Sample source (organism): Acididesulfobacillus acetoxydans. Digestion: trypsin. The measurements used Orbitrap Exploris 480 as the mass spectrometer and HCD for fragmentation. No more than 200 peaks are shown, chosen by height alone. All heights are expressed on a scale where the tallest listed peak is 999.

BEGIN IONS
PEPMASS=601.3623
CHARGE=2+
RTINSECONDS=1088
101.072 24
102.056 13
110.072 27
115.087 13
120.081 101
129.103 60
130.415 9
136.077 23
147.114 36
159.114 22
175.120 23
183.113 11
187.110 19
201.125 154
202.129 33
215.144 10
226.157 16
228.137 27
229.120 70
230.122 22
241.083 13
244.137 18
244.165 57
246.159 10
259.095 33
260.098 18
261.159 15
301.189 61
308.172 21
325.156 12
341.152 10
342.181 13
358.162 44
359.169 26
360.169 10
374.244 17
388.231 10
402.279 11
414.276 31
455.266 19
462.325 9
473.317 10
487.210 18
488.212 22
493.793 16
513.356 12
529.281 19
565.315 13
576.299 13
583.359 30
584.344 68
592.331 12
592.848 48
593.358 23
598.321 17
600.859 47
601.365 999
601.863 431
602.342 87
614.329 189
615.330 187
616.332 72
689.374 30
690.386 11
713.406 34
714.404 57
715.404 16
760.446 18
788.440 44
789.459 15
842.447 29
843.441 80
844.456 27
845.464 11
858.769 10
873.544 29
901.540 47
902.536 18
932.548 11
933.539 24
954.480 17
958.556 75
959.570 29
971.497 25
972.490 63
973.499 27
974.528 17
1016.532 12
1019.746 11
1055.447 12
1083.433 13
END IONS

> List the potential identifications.
RFSGGALVLGPK, probability 99%

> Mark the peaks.
601.365 prec++, 601.863 prec++ M+1, 120.081 F immonium, 958.556 b10, 301.189 y3, 129.103 y1-H2O, 244.165 y2, 592.848 prec-NH3++, 901.540 b9, 788.440 b8, 147.114 y1, 414.276 y4, 689.374 b7, 873.544 a9, 902.536 b9 M+1, 226.157 y2-H2O, 576.299 b6
Another precursor seems to contribute: DLEEVPENVR (2+), giving 175.120 y1, 229.120 b2, 358.162 b3, 388.231 y3, 487.210 b4, 614.329 y5, 713.406 y6, 842.447 y7